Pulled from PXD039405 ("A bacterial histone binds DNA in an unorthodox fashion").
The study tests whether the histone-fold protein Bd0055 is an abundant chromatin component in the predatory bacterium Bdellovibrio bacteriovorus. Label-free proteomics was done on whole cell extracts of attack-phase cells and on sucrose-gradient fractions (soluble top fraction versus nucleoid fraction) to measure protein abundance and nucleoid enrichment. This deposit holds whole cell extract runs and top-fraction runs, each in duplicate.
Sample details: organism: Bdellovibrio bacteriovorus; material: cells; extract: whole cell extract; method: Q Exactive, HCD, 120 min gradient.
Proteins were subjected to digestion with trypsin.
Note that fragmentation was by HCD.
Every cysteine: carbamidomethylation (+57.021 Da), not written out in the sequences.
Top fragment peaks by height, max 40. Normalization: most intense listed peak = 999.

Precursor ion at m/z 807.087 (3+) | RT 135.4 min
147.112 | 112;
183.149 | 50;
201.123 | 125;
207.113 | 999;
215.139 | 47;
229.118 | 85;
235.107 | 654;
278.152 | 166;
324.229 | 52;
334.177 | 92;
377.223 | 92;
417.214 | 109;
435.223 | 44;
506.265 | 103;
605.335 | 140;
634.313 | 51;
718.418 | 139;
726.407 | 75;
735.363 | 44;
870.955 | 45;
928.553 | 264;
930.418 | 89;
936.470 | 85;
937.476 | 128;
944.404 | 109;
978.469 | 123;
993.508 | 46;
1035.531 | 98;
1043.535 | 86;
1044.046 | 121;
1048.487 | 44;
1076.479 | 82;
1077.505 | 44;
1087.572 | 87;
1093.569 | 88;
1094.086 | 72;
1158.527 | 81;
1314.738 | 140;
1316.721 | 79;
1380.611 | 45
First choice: SFVTLMTMGHGTDLPILVEVMK (very strong)
Modified residues: none
Formula: C108H179N25O31S3
Theoretical neutral mass: 2418.2361 Da
Explained intensity: 73%
Bond coverage: 14 of 21
Observed mass: 2418.239 Da
Stretches of unproven order: S1-F2, T7-G9, G11-L14, P15-I16
Fragment assignments:
147.112 | 112 "y1";
183.149 | 50 "none";
201.123 | 125 "int(VT)";
207.113 | 999 "a2";
215.139 | 47 "int(TL)";
229.118 | 85 "int(DL)";
235.107 | 654 "b2";
278.152 | 166 "y2";
324.229 | 52 "int(LPI)";
334.177 | 92 "b3";
377.223 | 92 "y3";
417.214 | 109 "b4-H2O";
435.223 | 44 "b4";
506.265 | 103 "y4";
605.335 | 140 "y5";
634.313 | 51 "none";
718.418 | 139 "y6";
726.407 | 75 "y13^2";
735.363 | 44 "none";
870.955 | 45 "y16^2";
928.553 | 264 "y8";
930.418 | 89 "none";
936.470 | 85 "y17^2";
937.476 | 128 "none";
944.404 | 109 "none";
978.469 | 123 "none";
993.508 | 46 "none";
1035.531 | 98 "none";
1043.535 | 86 "y19^2";
1044.046 | 121 "y19^2 isotope";
1048.487 | 44 "none";
1076.479 | 82 "none";
1077.505 | 44 "none";
1087.572 | 87 "none";
1093.569 | 88 "none";
1094.086 | 72 "none";
1158.527 | 81 "none";
1314.738 | 140 "y12";
1316.721 | 79 "none";
1380.611 | 45 "none"